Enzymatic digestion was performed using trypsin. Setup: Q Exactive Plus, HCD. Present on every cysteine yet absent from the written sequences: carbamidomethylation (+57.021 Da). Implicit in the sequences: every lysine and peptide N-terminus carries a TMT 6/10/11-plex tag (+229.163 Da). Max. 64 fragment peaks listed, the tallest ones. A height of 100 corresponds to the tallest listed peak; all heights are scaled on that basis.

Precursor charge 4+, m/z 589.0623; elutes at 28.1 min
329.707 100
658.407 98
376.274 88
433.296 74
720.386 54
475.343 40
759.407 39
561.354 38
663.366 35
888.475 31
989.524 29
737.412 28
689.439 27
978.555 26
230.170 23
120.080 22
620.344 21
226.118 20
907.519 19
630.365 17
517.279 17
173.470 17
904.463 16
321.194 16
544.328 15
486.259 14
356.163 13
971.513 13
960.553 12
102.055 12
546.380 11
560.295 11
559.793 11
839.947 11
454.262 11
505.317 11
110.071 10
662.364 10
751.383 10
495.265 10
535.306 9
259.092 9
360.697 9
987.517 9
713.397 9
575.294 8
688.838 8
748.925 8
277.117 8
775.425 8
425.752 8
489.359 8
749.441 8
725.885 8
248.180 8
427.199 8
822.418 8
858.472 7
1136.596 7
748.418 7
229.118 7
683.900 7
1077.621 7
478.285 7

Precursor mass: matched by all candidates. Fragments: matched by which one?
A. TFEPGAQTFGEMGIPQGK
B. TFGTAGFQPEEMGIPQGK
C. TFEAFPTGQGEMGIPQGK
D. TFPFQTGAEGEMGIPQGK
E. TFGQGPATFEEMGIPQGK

Candidate E: TFGQGPATFEEMGIPQGK. Count of matched b and y ions: 6 for A, 8 for B, 6 for C, 6 for D and 12 for E.

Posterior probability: 99%
Assigned peaks:
102.055	immonium E
120.080	immonium F
226.118	int. PQ
230.170	cleaved tag
259.092	int. EE
277.117	int. FE
321.194	y4-NH3++
329.707	y4++
376.274	y1+
433.296	y2+
478.285	b2+
535.306	b3+
544.328	y3-NH3+
561.354	y3+
658.407	y4+
663.366	b4+
720.386	b5+
888.475	b7+
971.513	b8-H2O+
989.524	b8+
1136.596	b9+